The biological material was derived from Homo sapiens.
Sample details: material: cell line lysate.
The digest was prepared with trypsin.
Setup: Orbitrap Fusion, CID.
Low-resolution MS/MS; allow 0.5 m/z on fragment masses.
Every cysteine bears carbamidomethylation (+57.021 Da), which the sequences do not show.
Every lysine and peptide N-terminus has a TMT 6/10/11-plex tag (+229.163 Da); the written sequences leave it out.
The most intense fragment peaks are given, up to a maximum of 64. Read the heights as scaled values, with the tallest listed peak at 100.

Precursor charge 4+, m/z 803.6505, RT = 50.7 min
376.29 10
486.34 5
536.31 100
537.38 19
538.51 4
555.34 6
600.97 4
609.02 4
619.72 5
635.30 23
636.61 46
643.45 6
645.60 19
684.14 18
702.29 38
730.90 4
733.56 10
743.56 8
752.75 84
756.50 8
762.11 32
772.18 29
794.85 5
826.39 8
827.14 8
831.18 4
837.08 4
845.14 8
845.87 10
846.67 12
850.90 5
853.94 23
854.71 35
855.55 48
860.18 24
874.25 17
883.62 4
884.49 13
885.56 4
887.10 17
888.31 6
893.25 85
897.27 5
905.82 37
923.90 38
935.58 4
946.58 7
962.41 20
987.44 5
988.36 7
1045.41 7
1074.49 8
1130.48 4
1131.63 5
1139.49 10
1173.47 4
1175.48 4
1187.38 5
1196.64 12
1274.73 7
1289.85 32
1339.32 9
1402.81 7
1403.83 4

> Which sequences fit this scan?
{"VWQIQSCSALTGEGVQDGMNWVCK": 0.99}

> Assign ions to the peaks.
376.29 → y1
536.31 → y2
537.38 → y2 isotope
635.30 → y3
643.45 → b3
645.60 → b9++
684.14 → y9++
733.56 → y10++
756.50 → b4
762.11 → y11++
772.18 → b12-H2O++
826.39 → y12++
845.87 → b13++ or y13-H2O++
854.71 → y13++
874.25 → b14++
884.49 → b5
885.56 → b5 isotope
905.82 → y14++
923.90 → b15++
935.58 → y5
962.41 → y15++
987.44 → b16++
1131.63 → b7
1139.49 → b19++
1402.81 → b10
1403.83 → b10 isotope

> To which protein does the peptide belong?
ADP-ribosylation factor-like protein 3 (ARL3, P36405), residues 152 to 175.

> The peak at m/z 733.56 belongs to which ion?
The ion y10++ gives the peak at m/z 733.56; it corresponds to the last 10 residues (VQDGMNWVCK), charge 2+.

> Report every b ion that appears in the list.
b3, b4, b5, b7, b9, b10, b14, b15, b16 and b19.

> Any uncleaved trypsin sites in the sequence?
Missed sites: 0.